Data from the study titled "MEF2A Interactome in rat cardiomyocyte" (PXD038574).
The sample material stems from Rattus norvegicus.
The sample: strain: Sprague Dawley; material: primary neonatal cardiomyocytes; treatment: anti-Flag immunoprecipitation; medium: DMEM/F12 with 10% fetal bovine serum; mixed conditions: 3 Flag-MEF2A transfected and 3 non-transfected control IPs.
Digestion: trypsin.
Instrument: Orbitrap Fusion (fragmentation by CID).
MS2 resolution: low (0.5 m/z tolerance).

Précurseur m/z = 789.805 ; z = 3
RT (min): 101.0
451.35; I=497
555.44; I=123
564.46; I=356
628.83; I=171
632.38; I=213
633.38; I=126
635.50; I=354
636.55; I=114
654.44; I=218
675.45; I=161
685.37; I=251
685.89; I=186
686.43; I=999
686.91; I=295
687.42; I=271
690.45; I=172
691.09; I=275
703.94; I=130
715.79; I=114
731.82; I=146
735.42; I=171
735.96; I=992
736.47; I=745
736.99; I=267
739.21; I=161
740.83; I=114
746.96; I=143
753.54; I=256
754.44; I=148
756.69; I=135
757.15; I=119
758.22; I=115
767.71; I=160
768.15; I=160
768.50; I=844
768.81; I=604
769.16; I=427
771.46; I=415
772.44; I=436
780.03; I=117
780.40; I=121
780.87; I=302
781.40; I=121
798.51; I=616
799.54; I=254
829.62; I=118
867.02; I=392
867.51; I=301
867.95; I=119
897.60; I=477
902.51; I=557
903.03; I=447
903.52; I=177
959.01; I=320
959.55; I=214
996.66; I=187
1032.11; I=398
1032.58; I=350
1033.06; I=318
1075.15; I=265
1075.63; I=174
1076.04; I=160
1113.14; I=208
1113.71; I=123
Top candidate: [iTRAQ8plex]-K[iTRAQ8plex]TVTAM[Oxidation]DVVYALK[iTRAQ8plex] [near certain]
Formula: C86[13C]21H183N24[15N]3O29S | Intensity explained: 35% | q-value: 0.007 | Species: Rattus norvegicus | Order not shown by the fragments: K1-A5
Ions assigned: 686.43 b7++, 735.96 b8++, 798.51 y4, 902.51 b11++, 451.35 y1, 897.60 y5, 867.02 b10++, 564.46 y2, 635.50 y3, 959.01 b12++, 799.54 y4 isotope, 996.66 y6, 628.83 b6++, 555.44 b5++, 636.55 y3 isotope